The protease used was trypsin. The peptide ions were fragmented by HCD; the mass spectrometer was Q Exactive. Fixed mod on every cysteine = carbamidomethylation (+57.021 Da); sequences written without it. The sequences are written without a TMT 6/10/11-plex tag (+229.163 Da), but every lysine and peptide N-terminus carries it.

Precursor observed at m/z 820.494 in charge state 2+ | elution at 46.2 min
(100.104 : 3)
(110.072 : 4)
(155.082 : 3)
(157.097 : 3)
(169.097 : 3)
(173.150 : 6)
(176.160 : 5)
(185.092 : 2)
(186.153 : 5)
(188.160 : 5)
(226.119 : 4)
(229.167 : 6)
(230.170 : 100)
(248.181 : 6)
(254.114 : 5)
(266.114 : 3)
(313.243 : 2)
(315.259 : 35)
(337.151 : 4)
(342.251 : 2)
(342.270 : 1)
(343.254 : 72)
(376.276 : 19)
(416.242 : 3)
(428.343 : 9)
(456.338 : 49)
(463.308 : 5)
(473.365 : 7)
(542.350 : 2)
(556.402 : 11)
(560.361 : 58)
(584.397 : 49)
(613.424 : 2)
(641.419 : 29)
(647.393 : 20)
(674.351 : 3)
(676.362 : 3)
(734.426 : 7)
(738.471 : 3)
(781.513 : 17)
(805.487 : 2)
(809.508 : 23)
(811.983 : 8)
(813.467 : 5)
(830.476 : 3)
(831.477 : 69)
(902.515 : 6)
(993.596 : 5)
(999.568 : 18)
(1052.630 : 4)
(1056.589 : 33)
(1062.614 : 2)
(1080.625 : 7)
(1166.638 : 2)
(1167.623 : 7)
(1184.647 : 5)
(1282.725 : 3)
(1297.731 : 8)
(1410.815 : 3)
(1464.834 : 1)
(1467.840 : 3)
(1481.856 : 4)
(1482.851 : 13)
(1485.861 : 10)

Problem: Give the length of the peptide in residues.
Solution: Number of residues: 12.

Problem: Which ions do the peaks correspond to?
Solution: 230.170: cleaved tag | 343.254: b1 | 831.477: y6 | 560.361: y3 | 584.397: b3 | 456.338: b2 | 315.259: a1 | 1056.589: y9 | 641.419: b4 | 809.508: b6 | 647.393: y4 | 376.276: y1 | 999.568: y8 | 781.513: a6 | 556.402: a3 | 428.343: a2 | 811.983: precursor-NH3^2 | 1297.731: y11 | 734.426: y5 | 1167.623: y10-NH3 | 1080.625: b9 | 902.515: y7 | 1184.647: y10 | 993.596: b8 | 813.467: y6-H2O | 463.308: y2 | 226.119: int GPA | 1052.630: a9 | 416.242: y6^2 | 169.097: int PA | 157.097: int PS-CO | 738.471: b5 | 155.082: int GP | 613.424: a4 | 1062.614: b9-H2O | 1166.638: y10-H2O | 185.092: int PS | 542.350: y3-H2O

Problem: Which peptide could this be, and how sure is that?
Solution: LLQGPAPSSPSK, high, 99%

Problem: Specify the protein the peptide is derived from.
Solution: PGC-1 and ERR-induced regulator in muscle protein 1 (Perm1, Q149B8), residues 141 to 152.

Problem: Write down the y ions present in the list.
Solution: y1, y2, y3, y4, y5, y6, y7, y8, y9, y10 and y11.

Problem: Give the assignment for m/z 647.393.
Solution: m/z 647.393 represents y4, namely the last 4 residues (SPSK), charge 1+.

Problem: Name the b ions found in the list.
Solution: b1, b2, b3, b4, b5, b6, b8 and b9.